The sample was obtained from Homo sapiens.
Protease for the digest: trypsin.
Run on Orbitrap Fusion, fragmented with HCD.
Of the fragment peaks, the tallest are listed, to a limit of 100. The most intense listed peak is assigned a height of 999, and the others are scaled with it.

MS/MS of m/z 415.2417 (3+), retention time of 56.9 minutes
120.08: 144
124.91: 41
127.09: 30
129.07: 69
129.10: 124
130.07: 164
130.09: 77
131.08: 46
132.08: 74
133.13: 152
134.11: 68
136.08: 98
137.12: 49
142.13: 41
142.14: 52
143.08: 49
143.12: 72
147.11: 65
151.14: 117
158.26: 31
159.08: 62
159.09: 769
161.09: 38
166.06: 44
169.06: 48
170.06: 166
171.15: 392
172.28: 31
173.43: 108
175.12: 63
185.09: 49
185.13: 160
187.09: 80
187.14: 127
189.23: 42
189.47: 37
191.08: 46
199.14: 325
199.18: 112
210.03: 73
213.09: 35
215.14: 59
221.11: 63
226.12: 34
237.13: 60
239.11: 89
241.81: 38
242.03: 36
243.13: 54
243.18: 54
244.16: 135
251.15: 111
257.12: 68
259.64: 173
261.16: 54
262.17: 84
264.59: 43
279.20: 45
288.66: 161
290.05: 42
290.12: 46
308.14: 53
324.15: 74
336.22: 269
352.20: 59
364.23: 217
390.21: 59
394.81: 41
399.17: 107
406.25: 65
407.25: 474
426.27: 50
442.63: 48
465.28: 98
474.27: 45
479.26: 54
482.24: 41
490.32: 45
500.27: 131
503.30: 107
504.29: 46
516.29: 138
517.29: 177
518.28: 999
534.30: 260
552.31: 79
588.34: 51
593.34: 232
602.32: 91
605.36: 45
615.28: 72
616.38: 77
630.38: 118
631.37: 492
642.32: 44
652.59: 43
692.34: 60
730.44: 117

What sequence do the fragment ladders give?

The neutral mass calculated from the precursor m/z 415.2417 and charge 3+ is 1242.703 Da.

y ladder, read from the C-terminal end, beginning with water plus a proton (19.018):
y1 151.14: +132.12 = K(+4.03)
y2 279.20: +128.06 = Q
y3 336.22: +57.02 = G
y4 407.25: +71.03 = A
y5 593.34: +186.09 = W
From the last y ion up to MH+: 650.37 = a stretch of undetermined residues

b fragments, read from the N-terminus, starting with one proton (1.007):
b ion 364.23: +363.22 = a stretch of undetermined residues
b ion 465.28: +101.05 = T
b ion 552.31: +87.03 = S

Across the two ladders, b 552.31 to the complement of y 593.34: 99.07 = V

Result: [gap 363.22]TSVWAGQK[+4.0251], incomplete where a mass is shown.

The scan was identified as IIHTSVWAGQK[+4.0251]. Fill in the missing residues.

IIH accounts for the 363.22 gap (calc. 363.227).
Peptide mass: 1242.702 Da (calculated).

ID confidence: near certain, 99%
Fragment assignments: 133.13 -> y1-H2O | 134.11 -> y1-NH3 | 151.14 -> y1 | 159.09 -> imm(W) | 199.18 -> a2 | 257.12 -> int. AGQ | 262.17 -> y2-NH3 | 279.20 -> y2 | 288.66 -> y5-NH3++ | 336.22 -> y3 | 352.20 -> int. IHT | 364.23 -> b3 | 407.25 -> y4 | 465.28 -> b4 | 500.27 -> y9-H2O++ | 534.30 -> b5-H2O | 552.31 -> b5 | 593.34 -> y5